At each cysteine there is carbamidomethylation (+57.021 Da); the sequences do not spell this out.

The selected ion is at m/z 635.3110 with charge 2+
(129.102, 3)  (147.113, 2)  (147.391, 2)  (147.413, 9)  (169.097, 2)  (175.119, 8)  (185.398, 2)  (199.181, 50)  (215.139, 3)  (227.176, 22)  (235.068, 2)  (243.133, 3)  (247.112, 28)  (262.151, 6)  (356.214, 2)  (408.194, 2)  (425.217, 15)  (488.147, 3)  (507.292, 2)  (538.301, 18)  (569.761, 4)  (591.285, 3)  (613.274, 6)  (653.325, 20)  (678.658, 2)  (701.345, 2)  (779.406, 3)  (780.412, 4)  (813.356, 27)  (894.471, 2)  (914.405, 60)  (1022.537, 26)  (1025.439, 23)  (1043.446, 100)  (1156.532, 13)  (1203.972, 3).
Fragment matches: 175.119 y1; 262.151 y2; 425.217 y3; 538.301 y4; 653.325 y5; 813.356 y6; 914.405 y7; 1043.446 y8; 1156.532 y9; 227.176 b2; 356.214 b3; 408.194 y3-NH3; 1025.439 y8-H2O; 569.761 y9-H2O^2; 199.181 a2; 215.139 int(LE-CO); 243.133 int(LE)
Call: LLETCDIYSR (prob. 99%)
Mods: only the fixed ones
Elemental formula: C54H88N14O19S
Precursor mass error: +0.3 ppm
Bonds covered: 9 of 9
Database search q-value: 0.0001
Species: Trichoplusia ni
Observed mass: 1268.607 Da
Order not fixed by the main ion series: none

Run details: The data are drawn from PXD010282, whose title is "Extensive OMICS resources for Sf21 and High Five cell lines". Species in the dataset: Spodoptera frugiperda and Trichoplusia ni. Sample details: strain: High Five; material: cells; extract: tryptic peptides, high pH reversed-phase prefractionated; method: MaxQuant Andromeda peak list, HCD FTMS. Enzyme: trypsin. Where isotope peaks gave a fragment's charge, it was converted to its singly charged m/z.